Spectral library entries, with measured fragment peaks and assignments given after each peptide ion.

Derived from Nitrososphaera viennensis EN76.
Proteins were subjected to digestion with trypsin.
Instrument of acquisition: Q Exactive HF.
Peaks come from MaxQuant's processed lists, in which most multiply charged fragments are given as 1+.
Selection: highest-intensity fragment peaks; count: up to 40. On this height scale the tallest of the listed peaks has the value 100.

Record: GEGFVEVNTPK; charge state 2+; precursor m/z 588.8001
[84.081, 9](imm. K-NH3) [86.097, 20]
[88.040, 9] [120.081, 25](imm. F)
[129.102, 8](y1-H2O) [141.066, 15]
[158.964, 14] [159.076, 31](a2)
[175.119, 11] [177.102, 14]
[187.071, 29](b2) [187.144, 38]
[205.097, 8] [209.978, 9]
[215.139, 9] [216.097, 9](a3)
[244.093, 19](b3) [244.165, 20](y2)
[272.172, 14] [301.188, 8]
[326.146, 21] [344.154, 23]
[363.166, 18] [374.903, 29]
[439.229, 10] [452.880, 24]
[488.246, 12] [521.666, 10]
[558.325, 17](y5) [644.371, 11]
[687.366, 59](y6) [720.367, 100]
[786.434, 54](y7) [946.407, 8]
[960.513, 10] [961.498, 34]
[990.523, 22](y9) [1060.339, 70]
[1158.600, 7] [1176.636, 98]
How sure: 0.99

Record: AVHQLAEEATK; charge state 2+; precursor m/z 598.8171
[84.081, 14](imm. K-NH3) [86.097, 25](imm. L/I)
[110.072, 32](imm. H) [129.102, 15](y1-H2O)
[130.086, 6](y1-NH3) [143.118, 11](a2)
[147.113, 14](y1) [158.964, 46]
[175.119, 5] [202.082, 6]
[210.287, 8] [248.160, 14](y2)
[266.125, 16](HQ internal) [269.161, 10]
[287.171, 5] [290.161, 9](b3-H2O)
[297.156, 5] [308.171, 23](b3)
[319.198, 7](y3) [436.230, 13](b4)
[448.240, 8](y4) [545.257, 7]
[549.313, 7](b5) [563.299, 7](y10++)
[581.298, 7] [581.348, 6]
[584.770, 5] [648.319, 11](y6)
[739.335, 7] [761.403, 32](y7)
[796.358, 20] [872.436, 8](y8-NH3)
[878.435, 5](b8) [883.391, 38]
[889.464, 21](y8) [890.456, 5]
[991.485, 15] [1026.521, 100](y9)
[1133.514, 9] [1196.625, 41](precursor)
How sure: 0.99